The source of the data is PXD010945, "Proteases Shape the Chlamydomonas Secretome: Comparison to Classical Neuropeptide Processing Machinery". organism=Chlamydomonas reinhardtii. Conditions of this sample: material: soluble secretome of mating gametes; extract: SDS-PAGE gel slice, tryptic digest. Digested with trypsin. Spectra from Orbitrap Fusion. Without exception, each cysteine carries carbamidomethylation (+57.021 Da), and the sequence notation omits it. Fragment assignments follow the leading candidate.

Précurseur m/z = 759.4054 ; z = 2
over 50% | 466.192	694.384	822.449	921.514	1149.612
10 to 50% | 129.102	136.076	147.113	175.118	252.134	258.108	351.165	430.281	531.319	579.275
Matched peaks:
Y immonium 136.076
y1 175.118
internal-AAD 258.108
b4-H2O 351.165
y4 430.281
b5-H2O 466.192
y5 531.319
b6-H2O 579.275
y6 694.384
y7 822.449
y8 921.514
y10 1149.612
Suggested sequence: EPAADLVQYTAALR [90%]
Mods: none; Error: +5.1 ppm; Matched intensity: 88%; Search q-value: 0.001; Protein match: DNA-(apurinic or apyrimidinic site) endonuclease (CHLRE_03g175850v5, A0A2K3DXE2); Location: 228-241